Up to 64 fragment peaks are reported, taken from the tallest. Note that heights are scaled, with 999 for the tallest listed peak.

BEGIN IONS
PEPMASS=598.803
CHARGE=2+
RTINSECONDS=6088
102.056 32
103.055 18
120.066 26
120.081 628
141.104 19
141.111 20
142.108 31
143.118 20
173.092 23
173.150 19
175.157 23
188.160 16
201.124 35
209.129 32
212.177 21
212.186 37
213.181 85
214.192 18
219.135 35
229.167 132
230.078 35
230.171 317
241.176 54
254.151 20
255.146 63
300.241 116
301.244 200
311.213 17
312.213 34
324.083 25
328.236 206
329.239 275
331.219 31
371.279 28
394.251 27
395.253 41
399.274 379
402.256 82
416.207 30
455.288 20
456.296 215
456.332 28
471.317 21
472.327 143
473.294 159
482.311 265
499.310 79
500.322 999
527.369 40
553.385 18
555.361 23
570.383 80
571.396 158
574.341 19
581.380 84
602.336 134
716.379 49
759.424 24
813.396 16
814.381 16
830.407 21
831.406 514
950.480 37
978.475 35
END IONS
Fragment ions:
102.056 y1-H2O
120.066 y1
120.081 imm. F
201.124 y2-H2O
219.135 y2
230.171 tag ion
331.219 b1
402.256 b2
455.288 b3-H2O
473.294 b3
574.341 a4
602.336 b4
716.379 b5
813.396 b6-H2O
814.381 b6-NH3
831.406 b6
950.480 a7
978.475 b7
Interpretation: [+229.1629]-TAAENDFVT (confidence 99%)
Chemical formula: C49[13C]4H82N11[15N]O19
Explained intensity: 34%
Backbone bonds with an ion: 8 of 8
Protein: Keratin, type II cytoskeletal 2 epidermal (KRT2, P35908)
Measured neutral mass: 1195.591 Da
Peptide ends: one end was not made by the enzyme
Order taken from the database: none

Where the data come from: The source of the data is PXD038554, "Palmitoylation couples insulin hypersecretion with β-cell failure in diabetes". Material from Mus musculus was analysed. Experimental condition: material: pancreatic islets; extract: acyl-RAC palmitoylated protein enrichment. Digestion protease: trypsin. Spectrometer: Q Exactive HF.